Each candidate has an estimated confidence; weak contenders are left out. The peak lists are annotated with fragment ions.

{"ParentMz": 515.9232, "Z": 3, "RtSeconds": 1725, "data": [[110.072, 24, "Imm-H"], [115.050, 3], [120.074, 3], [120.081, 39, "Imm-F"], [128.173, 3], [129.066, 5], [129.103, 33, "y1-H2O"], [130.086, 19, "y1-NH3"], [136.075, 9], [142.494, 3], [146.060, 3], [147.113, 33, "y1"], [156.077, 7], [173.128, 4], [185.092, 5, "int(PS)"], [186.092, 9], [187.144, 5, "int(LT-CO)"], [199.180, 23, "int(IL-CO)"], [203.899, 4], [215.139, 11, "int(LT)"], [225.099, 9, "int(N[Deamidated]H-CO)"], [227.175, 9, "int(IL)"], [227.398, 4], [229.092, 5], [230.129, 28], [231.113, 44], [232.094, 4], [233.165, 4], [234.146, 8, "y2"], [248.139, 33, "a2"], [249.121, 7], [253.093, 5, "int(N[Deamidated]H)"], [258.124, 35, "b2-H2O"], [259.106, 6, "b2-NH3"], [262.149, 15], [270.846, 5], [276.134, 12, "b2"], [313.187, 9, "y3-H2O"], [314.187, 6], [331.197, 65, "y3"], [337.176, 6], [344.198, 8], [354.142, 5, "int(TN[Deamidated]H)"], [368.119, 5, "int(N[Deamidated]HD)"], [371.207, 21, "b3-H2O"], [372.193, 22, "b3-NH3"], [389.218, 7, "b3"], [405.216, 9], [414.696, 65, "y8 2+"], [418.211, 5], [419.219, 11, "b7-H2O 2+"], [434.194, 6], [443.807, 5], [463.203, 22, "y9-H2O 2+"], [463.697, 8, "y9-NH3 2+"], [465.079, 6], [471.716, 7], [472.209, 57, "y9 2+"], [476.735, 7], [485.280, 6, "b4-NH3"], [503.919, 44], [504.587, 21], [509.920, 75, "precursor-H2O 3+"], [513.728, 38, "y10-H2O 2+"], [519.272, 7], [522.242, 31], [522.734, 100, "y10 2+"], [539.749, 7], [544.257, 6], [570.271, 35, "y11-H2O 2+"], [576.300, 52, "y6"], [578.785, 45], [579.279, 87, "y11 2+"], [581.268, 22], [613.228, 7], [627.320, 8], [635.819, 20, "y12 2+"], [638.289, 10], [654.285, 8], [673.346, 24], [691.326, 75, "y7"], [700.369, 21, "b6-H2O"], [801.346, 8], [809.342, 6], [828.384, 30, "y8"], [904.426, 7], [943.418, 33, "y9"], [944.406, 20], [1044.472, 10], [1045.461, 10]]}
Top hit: QFILTN[Deamidated]HDGSTPSK (prob. 0.99)
PTMs: deamidation on N6 | Formula: C67H104N18O24 | Mass error: +0.4 ppm | Bond coverage: 10 of 13 | Organism: Homo sapiens | Precursor neutral mass: 1544.748 Da | Residues whose order the peaks leave open: Q1-F2, G9-T11

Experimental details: The sample was obtained from Homo sapiens. Proteins were subjected to digestion with trypsin. Dissociation method: HCD.